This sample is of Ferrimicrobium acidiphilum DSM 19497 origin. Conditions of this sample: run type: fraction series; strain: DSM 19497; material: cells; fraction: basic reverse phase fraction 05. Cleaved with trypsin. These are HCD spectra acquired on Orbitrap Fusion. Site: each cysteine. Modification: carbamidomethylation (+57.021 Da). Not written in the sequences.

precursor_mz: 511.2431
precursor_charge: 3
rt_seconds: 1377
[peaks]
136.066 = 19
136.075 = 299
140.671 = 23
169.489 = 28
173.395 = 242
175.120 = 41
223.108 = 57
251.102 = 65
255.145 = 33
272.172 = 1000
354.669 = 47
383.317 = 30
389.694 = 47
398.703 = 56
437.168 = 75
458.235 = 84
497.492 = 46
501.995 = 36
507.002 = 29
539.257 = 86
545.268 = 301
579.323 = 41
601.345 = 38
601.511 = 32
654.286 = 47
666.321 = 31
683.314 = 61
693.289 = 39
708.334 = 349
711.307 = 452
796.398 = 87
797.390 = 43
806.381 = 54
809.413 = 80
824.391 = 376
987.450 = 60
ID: GTHSGVN(+0.98)GIYSADPR (prob. 98%)
Mods: deamidation on N7 | Chemical formula: C64H98N20O24 | Theoretical neutral mass: 1530.7063 Da | Bonds covered: 8 of 14 | Protein match: Uridylate kinase (pyrH, A0A0D8FYI8) | Protein positions: 166-180 | Measured neutral mass: 1530.707 Da | Order not shown by the fragments: G1-V6, A12-D13
Fragment ions: 136.075 imm(Y); 175.120 y1; 223.108 internal YS-CO; 251.102 internal YS; 255.145 y2-NH3; 272.172 y2; 354.669 y6++; 437.168 internal YSAD; 458.235 y4; 539.257 b6; 545.268 y5; 654.286 b7; 683.314 a8; 693.289 b8-H2O; 708.334 y6; 711.307 b8; 796.398 a9; 806.381 b9-H2O; 824.391 b9; 987.450 b10